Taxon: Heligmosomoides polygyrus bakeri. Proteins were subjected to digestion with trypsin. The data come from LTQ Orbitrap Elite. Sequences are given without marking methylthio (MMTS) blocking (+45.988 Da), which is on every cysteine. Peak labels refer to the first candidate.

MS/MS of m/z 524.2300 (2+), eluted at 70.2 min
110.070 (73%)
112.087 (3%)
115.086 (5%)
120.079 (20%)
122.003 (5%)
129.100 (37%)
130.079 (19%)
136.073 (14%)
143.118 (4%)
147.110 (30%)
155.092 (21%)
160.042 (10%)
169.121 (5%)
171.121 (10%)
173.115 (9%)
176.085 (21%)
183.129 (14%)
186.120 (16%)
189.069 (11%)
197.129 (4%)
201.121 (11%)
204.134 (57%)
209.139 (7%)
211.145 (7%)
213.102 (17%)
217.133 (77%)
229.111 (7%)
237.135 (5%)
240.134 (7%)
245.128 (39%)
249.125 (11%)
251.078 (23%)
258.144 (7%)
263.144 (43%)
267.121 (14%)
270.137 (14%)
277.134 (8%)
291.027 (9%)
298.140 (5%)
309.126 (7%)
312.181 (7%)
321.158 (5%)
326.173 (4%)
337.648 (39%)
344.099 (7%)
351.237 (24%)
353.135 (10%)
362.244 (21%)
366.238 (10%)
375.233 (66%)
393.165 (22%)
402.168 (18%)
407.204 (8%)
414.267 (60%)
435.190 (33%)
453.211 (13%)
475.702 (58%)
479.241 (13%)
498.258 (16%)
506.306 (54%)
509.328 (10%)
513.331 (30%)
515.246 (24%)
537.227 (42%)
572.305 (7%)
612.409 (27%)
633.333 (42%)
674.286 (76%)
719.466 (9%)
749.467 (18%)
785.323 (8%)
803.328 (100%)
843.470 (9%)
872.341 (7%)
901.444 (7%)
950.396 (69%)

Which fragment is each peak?
110.070 (imm(H)), 112.087 (imm(R-NH3)), 120.079 (imm(F)), 217.133 (a2+), 245.128 (b2+), 337.648 (y5++), 393.165 (y6-H2O++), 402.168 (y6++), 475.702 (y7++), 537.227 (y4+), 674.286 (y5+), 785.323 (y6-H2O+), 803.328 (y6+), 950.396 (y7+)

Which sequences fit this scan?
{"PFEHCNVR": "95%"}

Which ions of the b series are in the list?
b2.

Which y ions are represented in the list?
y4, y5, y6 and y7.

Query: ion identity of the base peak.
Peak at m/z 803.328, assigned y6+: the last 6 residues (EHCNVR), charge 1+.

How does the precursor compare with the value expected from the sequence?
Expected m/z 524.2286; deviation +2.7 ppm.